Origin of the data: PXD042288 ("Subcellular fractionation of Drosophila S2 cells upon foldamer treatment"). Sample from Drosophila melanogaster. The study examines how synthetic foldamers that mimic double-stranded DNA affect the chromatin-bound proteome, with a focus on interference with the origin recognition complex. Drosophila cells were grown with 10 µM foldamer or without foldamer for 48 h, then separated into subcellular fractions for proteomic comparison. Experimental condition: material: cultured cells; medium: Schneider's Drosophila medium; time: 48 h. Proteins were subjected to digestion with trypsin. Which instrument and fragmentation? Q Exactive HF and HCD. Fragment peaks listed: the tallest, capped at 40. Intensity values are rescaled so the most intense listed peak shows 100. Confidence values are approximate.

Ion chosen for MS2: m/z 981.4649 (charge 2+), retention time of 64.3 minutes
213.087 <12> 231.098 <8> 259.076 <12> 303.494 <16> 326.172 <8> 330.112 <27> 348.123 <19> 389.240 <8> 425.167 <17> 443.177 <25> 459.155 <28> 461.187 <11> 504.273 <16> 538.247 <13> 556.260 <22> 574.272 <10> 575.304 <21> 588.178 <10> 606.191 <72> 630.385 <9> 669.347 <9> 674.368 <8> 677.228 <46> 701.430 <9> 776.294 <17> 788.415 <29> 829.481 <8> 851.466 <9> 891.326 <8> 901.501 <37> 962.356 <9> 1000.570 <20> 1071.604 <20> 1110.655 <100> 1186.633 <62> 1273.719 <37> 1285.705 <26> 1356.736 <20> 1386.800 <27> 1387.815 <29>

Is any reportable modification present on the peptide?
Yes; cyclisation to pyroglutamate on the N-terminus, oxidation on M2 and oxidation on M5.

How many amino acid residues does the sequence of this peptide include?
18 residues long.

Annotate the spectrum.
y3 = 389.240, y4 = 504.273, y5 = 575.304, y6 = 674.368, y7 = 788.415, y8 = 901.501, y9 = 1000.570, y10 = 1071.604, y11 = 1186.633, y12 = 1285.705, y13 = 1356.736, b2 = 259.076, b3 = 330.112, b4 = 459.155, b5 = 606.191, b6 = 677.228, b7 = 776.294, b8 = 891.326, b9 = 962.356, b5-H2O = 588.178, int. M(+15.99)AE = 348.123

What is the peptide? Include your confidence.
(-17.03)-QM(+15.99)AEM(+15.99)AVDAVLNVADIEK
Probability correct: 99%
Probable second peptide in the scan: ETETILYPAIQAGLEALK, charge 2, m/z 980.54; its peaks: b2 = 231.098, b4 = 461.187, b5 = 574.272, y6 = 630.385, y8 = 829.481, y11 = 1110.655, y12 = 1273.719, y13 = 1386.800